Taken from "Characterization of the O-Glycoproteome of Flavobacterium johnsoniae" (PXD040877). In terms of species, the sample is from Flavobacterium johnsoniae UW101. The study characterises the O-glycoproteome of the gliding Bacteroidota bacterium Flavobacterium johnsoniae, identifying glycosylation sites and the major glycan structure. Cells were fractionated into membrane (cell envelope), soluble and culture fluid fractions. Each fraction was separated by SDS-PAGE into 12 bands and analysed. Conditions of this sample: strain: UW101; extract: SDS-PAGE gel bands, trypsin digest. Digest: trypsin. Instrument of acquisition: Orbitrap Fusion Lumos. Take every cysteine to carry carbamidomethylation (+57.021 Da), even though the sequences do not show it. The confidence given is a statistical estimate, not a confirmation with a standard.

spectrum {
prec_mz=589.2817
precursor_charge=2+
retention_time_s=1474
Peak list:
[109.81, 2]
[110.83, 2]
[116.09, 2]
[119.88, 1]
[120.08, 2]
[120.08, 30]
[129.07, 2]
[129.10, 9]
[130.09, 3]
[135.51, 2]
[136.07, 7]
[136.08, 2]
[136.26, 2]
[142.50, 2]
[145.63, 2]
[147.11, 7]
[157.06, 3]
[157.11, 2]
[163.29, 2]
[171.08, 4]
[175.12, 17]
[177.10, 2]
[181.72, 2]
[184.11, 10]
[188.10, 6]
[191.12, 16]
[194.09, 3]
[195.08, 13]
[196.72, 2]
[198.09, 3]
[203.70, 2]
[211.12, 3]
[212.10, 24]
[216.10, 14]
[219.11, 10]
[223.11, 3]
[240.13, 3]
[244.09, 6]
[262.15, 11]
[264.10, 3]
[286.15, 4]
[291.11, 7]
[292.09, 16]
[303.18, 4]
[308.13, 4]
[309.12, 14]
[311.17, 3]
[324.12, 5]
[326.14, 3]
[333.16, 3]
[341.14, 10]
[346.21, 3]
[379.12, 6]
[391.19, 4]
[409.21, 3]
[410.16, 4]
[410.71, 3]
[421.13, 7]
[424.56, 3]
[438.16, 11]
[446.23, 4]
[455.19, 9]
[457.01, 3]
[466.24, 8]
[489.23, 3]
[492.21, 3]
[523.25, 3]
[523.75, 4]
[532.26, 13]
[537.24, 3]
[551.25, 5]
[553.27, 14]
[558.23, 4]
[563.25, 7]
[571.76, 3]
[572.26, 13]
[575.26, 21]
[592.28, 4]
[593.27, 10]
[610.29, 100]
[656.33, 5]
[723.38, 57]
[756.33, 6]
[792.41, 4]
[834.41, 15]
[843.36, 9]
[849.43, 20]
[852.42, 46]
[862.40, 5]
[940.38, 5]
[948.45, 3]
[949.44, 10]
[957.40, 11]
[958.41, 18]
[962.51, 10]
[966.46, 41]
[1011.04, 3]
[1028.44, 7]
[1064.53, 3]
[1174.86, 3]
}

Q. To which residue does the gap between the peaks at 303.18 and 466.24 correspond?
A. A difference of 163.06 is observed; it matches tyrosine (Y), residue mass 163.06.

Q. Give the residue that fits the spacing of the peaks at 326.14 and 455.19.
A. Observed 129.05, residue mass 129.04, matched to glutamate (E).

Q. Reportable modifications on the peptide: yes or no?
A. None to report.

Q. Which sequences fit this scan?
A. NPNELGSYQR, probability 99%

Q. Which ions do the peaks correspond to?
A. {"y1": 175.12, "y2": 303.18, "y3": 466.24, "y4": 553.27, "y5": 610.29, "y6": 723.38, "y7": 852.42, "y8": 966.46, "y9++": 532.26, "b2": 212.10, "b3": 326.14, "b4": 455.19, "y1-H2O": 157.11, "y2-NH3": 286.15, "y5-H2O": 592.28, "y5-NH3": 593.27, "y7-H2O": 834.41, "y8-H2O": 948.45, "y8-NH3": 949.44, "y9-H2O++": 523.25, "y9-NH3++": 523.75, "b2-H2O": 194.09, "b2-NH3": 195.08, "b3-H2O": 308.13, "b3-NH3": 309.12, "b4-NH3": 438.16, "b5-NH3": 551.25, "a2": 184.11, "internal NE-CO": 216.10, "internal NE": 244.09, "internal PNE": 341.14, "Imm-Y": 136.07}

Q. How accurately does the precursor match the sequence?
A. m/z (calc) = 589.2835; error = -3.0 ppm.

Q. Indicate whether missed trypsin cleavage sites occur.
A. None.

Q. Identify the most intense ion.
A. mz=610.29; ion=y5; description=the last 5 residues (GSYQR), charge 1+

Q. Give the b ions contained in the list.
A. b2, b3 and b4.